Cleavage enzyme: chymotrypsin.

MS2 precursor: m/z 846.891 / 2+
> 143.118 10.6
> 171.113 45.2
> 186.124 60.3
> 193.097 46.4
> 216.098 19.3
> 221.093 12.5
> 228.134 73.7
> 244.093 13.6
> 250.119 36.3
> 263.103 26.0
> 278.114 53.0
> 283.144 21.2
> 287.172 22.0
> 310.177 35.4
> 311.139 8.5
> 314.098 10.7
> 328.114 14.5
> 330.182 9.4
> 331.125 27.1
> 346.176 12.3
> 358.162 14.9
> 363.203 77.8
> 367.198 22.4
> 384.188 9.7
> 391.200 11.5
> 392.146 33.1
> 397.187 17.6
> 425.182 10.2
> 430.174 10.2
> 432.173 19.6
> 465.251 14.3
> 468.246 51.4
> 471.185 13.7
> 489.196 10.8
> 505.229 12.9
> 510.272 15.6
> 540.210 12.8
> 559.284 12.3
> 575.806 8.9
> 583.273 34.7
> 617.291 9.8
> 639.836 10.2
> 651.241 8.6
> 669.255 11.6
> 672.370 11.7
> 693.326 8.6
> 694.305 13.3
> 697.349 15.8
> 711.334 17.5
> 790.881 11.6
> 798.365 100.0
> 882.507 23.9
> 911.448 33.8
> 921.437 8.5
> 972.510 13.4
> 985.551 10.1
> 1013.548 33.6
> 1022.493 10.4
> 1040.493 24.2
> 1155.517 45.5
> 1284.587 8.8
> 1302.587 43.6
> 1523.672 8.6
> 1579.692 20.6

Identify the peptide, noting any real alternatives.
IGGYFDEISQDTGKY
Certainty: secure

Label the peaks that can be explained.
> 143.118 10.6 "a2"
> 171.113 45.2 "b2"
> 186.124 60.3 "GK internal"
> 193.097 46.4 "GY-CO internal"
> 216.098 19.3 "SQ internal"
> 221.093 12.5 "GY internal"
> 228.134 73.7 "b3"
> 244.093 13.6 "QD internal"
> 250.119 36.3 "?"
> 263.103 26.0 "FD internal"
> 278.114 53.0 "GGY internal"
> 283.144 21.2 "YF-CO internal"
> 287.172 22.0 "TGK internal"
> 310.177 35.4 "y2"
> 311.139 8.5 "YF internal"
> 314.098 10.7 "?"
> 328.114 14.5 "?"
> 330.182 9.4 "?"
> 331.125 27.1 "SQD internal"
> 346.176 12.3 "?"
> 358.162 14.9 "DEI internal"
> 363.203 77.8 "a4"
> 367.198 22.4 "y3"
> 384.188 9.7 "?"
> 391.200 11.5 "b4"
> 392.146 33.1 "FDE internal"
> 397.187 17.6 "?"
> 425.182 10.2 "GGYF internal"
> 430.174 10.2 "?"
> 432.173 19.6 "SQDT internal"
> 465.251 14.3 "?"
> 468.246 51.4 "y4"
> 471.185 13.7 "?"
> 489.196 10.8 "?"
> 505.229 12.9 "FDEI internal"
> 510.272 15.6 "?"
> 540.210 12.8 "?"
> 559.284 12.3 "?"
> 575.806 8.9 "?"
> 583.273 34.7 "y5"
> 617.291 9.8 "?"
> 639.836 10.2 "?"
> 651.241 8.6 "?"
> 669.255 11.6 "?"
> 672.370 11.7 "?"
> 693.326 8.6 "y6-H2O"
> 694.305 13.3 "y6-NH3"
> 697.349 15.8 "?"
> 711.334 17.5 "y6"
> 790.881 11.6 "?"
> 798.365 100.0 "y7"
> 882.507 23.9 "?"
> 911.448 33.8 "y8"
> 921.437 8.5 "?"
> 972.510 13.4 "?"
> 985.551 10.1 "?"
> 1013.548 33.6 "?"
> 1022.493 10.4 "?"
> 1040.493 24.2 "y9"
> 1155.517 45.5 "y10"
> 1284.587 8.8 "y11-H2O"
> 1302.587 43.6 "y11"
> 1523.672 8.6 "?"
> 1579.692 20.6 "y14"

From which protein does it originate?
Eukaryotic peptide chain release factor subunit 1 (erfa-1, O16520), residues 295 to 309.

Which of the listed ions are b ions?
b2, b3 and b4.

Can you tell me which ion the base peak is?
The m/z 798.365 peak is y7, meaning the last 7 residues (SQDTGKY), charge 1+.